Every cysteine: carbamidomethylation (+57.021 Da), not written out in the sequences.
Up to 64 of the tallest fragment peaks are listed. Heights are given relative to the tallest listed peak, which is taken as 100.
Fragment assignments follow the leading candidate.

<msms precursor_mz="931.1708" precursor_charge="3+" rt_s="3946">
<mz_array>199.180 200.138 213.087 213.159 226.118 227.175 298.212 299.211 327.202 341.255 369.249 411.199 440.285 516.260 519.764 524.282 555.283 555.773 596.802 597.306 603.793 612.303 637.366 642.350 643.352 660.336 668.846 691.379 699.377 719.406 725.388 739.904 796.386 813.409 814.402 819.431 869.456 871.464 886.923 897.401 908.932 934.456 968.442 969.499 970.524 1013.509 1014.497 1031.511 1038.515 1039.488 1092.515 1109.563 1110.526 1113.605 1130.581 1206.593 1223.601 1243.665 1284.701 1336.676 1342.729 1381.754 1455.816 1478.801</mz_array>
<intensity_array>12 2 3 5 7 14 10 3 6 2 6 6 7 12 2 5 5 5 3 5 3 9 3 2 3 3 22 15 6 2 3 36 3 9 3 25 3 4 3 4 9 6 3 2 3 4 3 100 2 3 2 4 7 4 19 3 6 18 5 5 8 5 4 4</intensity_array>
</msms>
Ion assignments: y8 at 819.431, y9 at 934.456, y10 at 1031.511, y10++ at 516.260, y11 at 1130.581, y12 at 1243.665, y13 at 1342.729, y14 at 1455.816, b2 at 227.175, b3 at 298.212, b4 at 369.249, b5 at 440.285, b7 at 642.350, b9 at 813.409, b11 at 1038.515, b12 at 1109.563, b13 at 1223.601, b14 at 1336.676, y10-H2O at 1013.509, y14-H2O++ at 719.406, b9-NH3 at 796.386, a2 at 199.180, a4 at 341.255, internal PD at 213.087, internal LV at 213.159, internal PQ at 226.118, internal IAAA at 327.202, internal NPQA at 411.199, internal PQANL at 524.282, internal PQANLL at 637.366
Candidate sequences: {"IIAAASDGNPQANLLVIVPDGSSATIQR": "99%"}
Chemical formula: C120H203N35O41; Matched intensity: 62%; Residues the ladder does not order: S6-D7, G8-N9, P10-Q11, G21-R28

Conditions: The sample was sourced from Phaeodactylum tricornutum. Sample details: material: cells. The protease used was trypsin. The mass spectrometer used for acquisition was Q Exactive Plus.